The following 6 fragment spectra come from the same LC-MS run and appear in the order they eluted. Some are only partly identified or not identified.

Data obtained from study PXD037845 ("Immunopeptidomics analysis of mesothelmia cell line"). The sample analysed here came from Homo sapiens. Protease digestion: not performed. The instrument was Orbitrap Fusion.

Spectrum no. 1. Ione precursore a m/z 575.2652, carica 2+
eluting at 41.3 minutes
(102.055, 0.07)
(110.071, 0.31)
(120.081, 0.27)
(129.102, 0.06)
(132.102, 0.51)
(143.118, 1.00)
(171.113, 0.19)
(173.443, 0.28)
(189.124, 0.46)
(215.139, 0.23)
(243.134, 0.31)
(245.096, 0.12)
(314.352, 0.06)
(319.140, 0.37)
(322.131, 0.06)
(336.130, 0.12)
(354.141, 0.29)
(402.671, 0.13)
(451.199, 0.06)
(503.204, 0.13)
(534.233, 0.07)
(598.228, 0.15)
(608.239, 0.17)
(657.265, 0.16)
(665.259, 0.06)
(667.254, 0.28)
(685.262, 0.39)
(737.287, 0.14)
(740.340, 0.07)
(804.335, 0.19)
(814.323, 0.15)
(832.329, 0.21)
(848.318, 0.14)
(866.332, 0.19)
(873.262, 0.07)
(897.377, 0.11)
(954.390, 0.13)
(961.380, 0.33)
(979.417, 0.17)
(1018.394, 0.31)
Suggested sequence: no peptide assigned
A peptide near this m/z would explain some peaks: SEHPM[Oxidation]SFEGI, charge 2, m/z 575.25; its peaks: y1 (132.102), y2 (189.124), b3 (354.141), b5 (598.228), b6 (685.262), b7 (832.329), b9 (1018.394)

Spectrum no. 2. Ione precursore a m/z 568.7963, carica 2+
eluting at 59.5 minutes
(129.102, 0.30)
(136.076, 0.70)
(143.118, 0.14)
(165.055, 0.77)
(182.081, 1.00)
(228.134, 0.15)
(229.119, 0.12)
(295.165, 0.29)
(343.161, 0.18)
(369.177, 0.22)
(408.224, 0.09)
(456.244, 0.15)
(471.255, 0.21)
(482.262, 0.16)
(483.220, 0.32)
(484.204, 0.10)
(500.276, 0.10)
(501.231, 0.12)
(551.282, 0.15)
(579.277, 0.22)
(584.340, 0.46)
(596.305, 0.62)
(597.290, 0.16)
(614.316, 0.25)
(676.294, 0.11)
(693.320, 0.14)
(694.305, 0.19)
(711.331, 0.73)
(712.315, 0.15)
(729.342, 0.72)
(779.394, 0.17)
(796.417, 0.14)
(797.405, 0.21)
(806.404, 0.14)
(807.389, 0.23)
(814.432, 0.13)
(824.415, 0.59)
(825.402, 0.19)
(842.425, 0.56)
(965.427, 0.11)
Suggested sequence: EEKNLDLLY [98%]
Mods: none; Mass error: +1.7 ppm; Species: Homo sapiens
Ion assignments: imm. Y (136.076), y1 (182.081), internal NL (228.134), internal LD (229.119), y2 (295.165), internal NLD (343.161), b3-H2O (369.177), internal NLDL (456.244), internal KNLD (471.255), b4-H2O (483.220), b4-NH3 (484.204), b4 (501.231), b5-H2O (596.305), b5-NH3 (597.290), b5 (614.316), b6-H2O (711.331), b6-NH3 (712.315), b6 (729.342), a7 (814.432), b7-H2O (824.415), b7-NH3 (825.402), b7 (842.425)

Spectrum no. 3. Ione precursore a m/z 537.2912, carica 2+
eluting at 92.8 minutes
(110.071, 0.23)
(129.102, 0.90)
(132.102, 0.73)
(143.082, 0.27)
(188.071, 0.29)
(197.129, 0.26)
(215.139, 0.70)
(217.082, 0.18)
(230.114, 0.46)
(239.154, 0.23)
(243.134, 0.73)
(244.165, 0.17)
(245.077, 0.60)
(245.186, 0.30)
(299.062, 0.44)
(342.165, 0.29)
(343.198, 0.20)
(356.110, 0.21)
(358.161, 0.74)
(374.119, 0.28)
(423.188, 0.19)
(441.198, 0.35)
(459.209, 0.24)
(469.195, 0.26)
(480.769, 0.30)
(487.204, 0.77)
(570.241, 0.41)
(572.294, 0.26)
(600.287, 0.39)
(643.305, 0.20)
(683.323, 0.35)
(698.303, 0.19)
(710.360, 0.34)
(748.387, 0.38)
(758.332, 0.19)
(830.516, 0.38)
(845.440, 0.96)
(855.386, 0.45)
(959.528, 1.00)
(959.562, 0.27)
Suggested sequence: LEDELTQLI [95%]
Mods: none; Mass error: +2.5 ppm; Species: Homo sapiens
Ion assignments: y1 (132.102), a2 (215.139), b2 (243.134), y2 (245.186), internal LTQ (343.198), internal EDE-H2O (356.110), b3 (358.161), internal EDE (374.119), a4 (459.209), b4-H2O (469.195), b4 (487.204), a5 (572.294), b5 (600.287), b6-H2O (683.323)

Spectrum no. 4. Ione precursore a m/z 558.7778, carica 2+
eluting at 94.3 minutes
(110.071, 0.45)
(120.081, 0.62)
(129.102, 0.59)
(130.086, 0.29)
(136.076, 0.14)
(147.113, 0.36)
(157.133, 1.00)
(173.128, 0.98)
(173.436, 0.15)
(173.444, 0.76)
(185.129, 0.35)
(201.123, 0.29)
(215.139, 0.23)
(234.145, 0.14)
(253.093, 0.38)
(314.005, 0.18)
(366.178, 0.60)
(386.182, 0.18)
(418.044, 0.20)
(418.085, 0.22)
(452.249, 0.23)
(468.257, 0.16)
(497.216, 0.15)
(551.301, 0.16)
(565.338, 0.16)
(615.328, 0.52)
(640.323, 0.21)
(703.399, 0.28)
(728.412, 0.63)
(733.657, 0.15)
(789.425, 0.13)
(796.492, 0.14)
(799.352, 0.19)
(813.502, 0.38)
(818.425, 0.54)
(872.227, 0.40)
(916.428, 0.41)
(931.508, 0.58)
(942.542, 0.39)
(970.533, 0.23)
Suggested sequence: unknown

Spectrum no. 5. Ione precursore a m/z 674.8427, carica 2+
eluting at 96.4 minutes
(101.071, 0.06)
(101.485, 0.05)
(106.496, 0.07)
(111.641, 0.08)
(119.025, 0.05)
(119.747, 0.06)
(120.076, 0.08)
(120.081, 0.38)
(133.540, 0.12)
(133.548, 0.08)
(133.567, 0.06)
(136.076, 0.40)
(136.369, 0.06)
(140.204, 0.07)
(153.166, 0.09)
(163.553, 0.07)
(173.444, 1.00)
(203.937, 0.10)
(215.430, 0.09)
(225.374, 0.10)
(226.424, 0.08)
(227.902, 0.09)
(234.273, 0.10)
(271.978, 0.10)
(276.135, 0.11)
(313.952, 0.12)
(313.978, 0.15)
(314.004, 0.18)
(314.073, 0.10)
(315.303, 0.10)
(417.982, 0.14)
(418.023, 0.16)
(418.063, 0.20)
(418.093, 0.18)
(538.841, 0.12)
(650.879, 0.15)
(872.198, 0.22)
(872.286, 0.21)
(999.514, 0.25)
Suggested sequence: no peptide assigned

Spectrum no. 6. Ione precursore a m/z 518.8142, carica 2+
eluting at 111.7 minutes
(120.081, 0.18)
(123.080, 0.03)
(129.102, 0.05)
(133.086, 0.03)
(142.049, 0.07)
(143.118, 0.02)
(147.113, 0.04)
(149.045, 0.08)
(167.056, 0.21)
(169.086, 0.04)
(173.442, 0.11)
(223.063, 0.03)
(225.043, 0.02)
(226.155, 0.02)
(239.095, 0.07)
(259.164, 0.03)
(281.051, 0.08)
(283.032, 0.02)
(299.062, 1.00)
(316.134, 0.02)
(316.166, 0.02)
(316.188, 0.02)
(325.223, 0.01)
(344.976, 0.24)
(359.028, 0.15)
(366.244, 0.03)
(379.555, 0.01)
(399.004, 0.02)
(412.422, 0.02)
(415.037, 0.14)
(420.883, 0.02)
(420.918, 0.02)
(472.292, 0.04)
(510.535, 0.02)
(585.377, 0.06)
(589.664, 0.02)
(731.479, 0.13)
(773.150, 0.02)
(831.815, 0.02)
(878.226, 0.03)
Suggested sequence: unidentified